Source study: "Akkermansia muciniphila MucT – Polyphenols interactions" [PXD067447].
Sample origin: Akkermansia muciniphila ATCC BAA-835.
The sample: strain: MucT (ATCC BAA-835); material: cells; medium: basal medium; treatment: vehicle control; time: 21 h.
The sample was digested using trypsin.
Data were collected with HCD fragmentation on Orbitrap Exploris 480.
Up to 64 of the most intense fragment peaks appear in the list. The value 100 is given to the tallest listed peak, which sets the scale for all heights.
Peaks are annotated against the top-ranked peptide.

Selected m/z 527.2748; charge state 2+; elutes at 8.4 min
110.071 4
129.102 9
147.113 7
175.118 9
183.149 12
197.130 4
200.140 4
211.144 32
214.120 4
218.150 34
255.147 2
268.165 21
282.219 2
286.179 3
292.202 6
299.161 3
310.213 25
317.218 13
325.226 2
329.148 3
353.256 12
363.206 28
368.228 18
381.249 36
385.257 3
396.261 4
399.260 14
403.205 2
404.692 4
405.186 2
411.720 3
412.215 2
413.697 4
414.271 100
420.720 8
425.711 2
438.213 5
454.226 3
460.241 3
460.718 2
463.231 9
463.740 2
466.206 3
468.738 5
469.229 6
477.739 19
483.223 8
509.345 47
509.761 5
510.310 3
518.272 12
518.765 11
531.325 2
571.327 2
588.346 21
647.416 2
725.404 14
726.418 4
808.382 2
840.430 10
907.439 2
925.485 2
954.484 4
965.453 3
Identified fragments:
363.206: y6(2+)
588.346: y5
477.739: y8(2+)
725.404: y6
518.272: p-H2O(2+)
518.765: p-NH3(2+)
840.430: y7
129.102: y1-H2O
420.720: y7(2+)
147.113: y1
469.229: y8-NH3(2+)
438.213: a4
468.738: y8-H2O(2+)
110.071: immonium H
954.484: y8
404.692: b7(2+)
214.120: b2
385.257: y3-NH3
329.148: b3
466.206: b4
454.226: b8(2+)
411.720: y7-H2O(2+)
412.215: y7-NH3(2+)
907.439: b8
531.325: y4
808.382: b7
571.327: y5-NH3
Plausible peptides:
- VNDHGERVK: 99%
Chemical formula: C43H72N16O15
Calculated mass: 1052.5363 Da
Protein match: Translation initiation factor IF-2 (infB, B2UQQ3)
Taxon: Akkermansia muciniphila
Neutral mass: 1052.535 Da
Specificity: one end was not made by the enzyme
Order not fixed by the main ion series: E6-R7